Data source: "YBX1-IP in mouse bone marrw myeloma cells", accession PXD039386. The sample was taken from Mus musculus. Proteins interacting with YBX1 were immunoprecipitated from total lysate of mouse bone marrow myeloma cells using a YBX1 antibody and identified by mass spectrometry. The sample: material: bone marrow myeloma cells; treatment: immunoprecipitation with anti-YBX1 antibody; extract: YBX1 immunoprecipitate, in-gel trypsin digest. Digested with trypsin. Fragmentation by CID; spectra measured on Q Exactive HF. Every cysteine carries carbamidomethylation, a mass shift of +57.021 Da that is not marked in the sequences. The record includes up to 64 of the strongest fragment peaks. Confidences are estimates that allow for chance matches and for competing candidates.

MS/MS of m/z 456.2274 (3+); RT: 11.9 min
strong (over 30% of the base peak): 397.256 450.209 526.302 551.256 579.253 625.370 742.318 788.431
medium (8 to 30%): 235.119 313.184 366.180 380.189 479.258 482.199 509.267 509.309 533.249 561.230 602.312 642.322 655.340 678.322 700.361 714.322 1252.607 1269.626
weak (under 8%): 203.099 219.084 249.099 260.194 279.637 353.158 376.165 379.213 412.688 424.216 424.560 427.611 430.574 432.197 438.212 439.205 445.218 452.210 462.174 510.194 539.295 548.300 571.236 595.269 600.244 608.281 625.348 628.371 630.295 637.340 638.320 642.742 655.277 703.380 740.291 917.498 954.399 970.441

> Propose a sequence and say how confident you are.
PHSQEYVEHLK (prob. 0.99)

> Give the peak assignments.
260.194 (y2 +LK), 397.256 (y3 +H), 526.302 (y4 +E), 625.370 (y5 +V), 313.184 (y5++), 788.431 (y6 +Y), 1269.626 (y10), 235.119 (b2 +PH), 450.209 (b4 +SQ), 579.253 (b5 +E), 742.318 (b6 +Y), 970.441 (b8 +VE), 509.267 (y4-NH3), 1252.607 (y10-NH3), 432.197 (b4-H2O), 412.688 (b7-NH3++), 551.256 (a5), 714.322 (a6), 353.158 (int HSQ), 366.180 (int VEH), 482.199 (int HSQE)

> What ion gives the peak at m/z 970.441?
The signal at m/z 970.441 is annotated b8: the first 8 residues (PHSQEYVE), charge 1+.

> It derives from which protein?
Eukaryotic translation initiation factor 3 subunit C (Eif3c, Q8R1B4), residues 462 to 472.